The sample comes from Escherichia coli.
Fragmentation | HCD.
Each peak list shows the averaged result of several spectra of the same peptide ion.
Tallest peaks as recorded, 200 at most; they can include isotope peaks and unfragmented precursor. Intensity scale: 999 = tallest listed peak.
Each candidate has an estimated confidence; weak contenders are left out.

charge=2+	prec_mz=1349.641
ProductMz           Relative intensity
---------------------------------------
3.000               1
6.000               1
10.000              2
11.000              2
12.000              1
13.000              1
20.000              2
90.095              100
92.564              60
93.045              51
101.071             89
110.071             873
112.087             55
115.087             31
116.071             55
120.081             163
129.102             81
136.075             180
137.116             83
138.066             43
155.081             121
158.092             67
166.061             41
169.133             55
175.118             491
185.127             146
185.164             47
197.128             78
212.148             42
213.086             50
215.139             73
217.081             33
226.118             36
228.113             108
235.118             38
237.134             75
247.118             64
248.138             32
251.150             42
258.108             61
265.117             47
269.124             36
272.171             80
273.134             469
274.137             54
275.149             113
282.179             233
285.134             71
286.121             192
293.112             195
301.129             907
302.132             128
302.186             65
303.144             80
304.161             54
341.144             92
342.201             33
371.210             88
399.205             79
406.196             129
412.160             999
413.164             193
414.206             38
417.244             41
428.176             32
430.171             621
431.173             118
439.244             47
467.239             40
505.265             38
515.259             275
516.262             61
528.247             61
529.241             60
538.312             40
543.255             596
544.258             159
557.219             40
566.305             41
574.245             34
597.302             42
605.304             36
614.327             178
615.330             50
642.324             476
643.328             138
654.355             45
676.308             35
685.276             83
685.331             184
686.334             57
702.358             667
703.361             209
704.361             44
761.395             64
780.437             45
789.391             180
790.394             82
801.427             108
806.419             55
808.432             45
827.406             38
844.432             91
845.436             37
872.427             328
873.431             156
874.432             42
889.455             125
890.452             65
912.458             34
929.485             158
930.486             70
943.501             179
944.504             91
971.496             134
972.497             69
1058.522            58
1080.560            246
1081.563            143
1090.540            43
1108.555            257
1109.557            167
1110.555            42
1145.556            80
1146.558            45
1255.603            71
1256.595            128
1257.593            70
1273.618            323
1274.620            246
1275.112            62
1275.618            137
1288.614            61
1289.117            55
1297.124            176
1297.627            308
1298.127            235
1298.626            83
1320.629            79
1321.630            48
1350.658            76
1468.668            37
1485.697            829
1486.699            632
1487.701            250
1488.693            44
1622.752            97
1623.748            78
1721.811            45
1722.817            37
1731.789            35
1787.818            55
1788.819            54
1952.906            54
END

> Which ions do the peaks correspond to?
175.118 [y1+ +R], 304.161 [y2+ +E], 417.244 [y3+ +I], 605.304 [y5+ +GM], 702.358 [y6+ +P], 801.427 [y7+ +V], 929.485 [y8+ +Q], 1058.522 [y9+ +E], 1145.556 [y10+ +S], 1273.618 [y11+ +Q], 1485.697 [y13+ +PD], 1622.752 [y14+ +H], 1721.811 [y15+ +V], 301.129 [b2+ +HY], 430.171 [b3+ +E], 543.255 [b4+ +I], 642.324 [b5+ +V], 789.391 [b6+ +F], 158.092 [y1-NH3+], 685.331 [y6-NH3+], 912.458 [y8-NH3+], 1255.603 [y11-H2O+], 1256.595 [y11-NH3+], 1468.668 [y13-NH3+], 412.160 [b3-H2O+], 273.134 [a2+], 515.259 [a4+], 614.327 [a5+], 761.395 [a6+], 155.081 [int(PG)], 169.133 [int(VP-CO)], 197.128 [int(VP)], 213.086 [int(PD)], 217.081 [int(SE)], 235.118 [int(HP)], 237.134 [int(VH)], 258.108 [int(EQ)], 265.117 [int(YE-CO)], 286.121 [int(PGM)], 293.112 [int(YE)], 341.144 [int(PDQ)], 342.201 [int(EIV)], 399.205 [int(PGMI)], 406.196 [int(YEI)], 428.176 [int(PDQS)], 505.265 [int(YEIV)], 528.247 [int(PGMIE)], 557.219 [int(PDQSE)], 685.276 [int(PDQSEQ)], 101.071 [imm Q], 110.071 [imm H], 112.087 [imm R-NH3], 120.081 [imm F], 136.075 [imm Y], 274.137 [a2+ isotope], 302.132 [b2+ isotope], 413.164 [b3-H2O+ isotope], 431.173 [b3+ isotope], 516.262 [a4+ isotope], 544.258 [b4+ isotope], 615.330 [a5+ isotope], 643.328 [b5+ isotope], 686.334 [y6-NH3+ isotope], 703.361 [y6+ isotope], 704.361 [y6+ 2nd isotope], 790.394 [b6+ isotope], 930.486 [y8+ isotope], 1146.558 [y10+ isotope], 1257.593 [y11-NH3+ isotope], 1274.620 [y11+ isotope], 1275.618 [y11+ 2nd isotope], 1486.699 [y13+ isotope], 1487.701 [y13+ 2nd isotope], 1488.693 [y13+ 3rd isotope], 1623.748 [y14+ isotope], 1722.817 [y15+ isotope]

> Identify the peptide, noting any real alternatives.
HYEIVFM[Carbamidomethyl]VHPDQSEQVPGMIER, 0.99

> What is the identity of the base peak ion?
m/z 412.160 is due to b3-H2O+, that is, the first 3 residues (HYE), charge 1+ after loss of water.

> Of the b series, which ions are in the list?
b2, b3, b4, b5 and b6.